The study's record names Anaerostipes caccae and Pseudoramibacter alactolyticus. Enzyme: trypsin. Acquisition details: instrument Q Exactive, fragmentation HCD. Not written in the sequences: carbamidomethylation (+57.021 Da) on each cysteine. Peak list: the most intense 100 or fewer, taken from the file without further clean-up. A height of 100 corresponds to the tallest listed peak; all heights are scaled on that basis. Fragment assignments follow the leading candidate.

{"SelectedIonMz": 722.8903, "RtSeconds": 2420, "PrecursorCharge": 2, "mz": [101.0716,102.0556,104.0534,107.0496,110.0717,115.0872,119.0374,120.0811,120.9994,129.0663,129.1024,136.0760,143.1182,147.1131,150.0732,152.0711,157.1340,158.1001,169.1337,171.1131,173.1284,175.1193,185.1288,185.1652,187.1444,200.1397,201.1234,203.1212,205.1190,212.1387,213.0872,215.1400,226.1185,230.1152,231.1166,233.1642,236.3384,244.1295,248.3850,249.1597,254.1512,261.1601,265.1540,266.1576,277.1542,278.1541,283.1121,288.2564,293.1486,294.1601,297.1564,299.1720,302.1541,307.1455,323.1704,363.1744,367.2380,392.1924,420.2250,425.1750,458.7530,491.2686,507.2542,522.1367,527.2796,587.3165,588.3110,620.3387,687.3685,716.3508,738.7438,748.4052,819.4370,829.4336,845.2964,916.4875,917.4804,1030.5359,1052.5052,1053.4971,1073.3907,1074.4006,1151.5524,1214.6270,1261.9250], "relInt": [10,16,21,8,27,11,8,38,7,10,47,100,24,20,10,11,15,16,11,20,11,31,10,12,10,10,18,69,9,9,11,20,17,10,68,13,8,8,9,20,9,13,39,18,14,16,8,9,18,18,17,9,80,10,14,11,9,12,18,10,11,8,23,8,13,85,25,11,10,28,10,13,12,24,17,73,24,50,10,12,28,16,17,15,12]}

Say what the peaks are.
{"147.1131": "y1", "307.1455": "y2", "420.2250": "y3", "507.2542": "y4", "620.3387": "y5", "748.4052": "y6", "819.4370": "y7", "916.4875": "y8", "458.7530": "y8²⁺", "1030.5359": "y9", "231.1166": "b2", "302.1541": "b3", "129.1024": "y1-H2O", "203.1212": "a2", "297.1564": "internal PAQ", "299.1720": "internal AIN", "101.0716": "Q immonium", "104.0534": "M immonium"}

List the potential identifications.
MVAINPAQISLCK
Certainty: 99%

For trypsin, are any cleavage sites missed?
Missed sites: 0.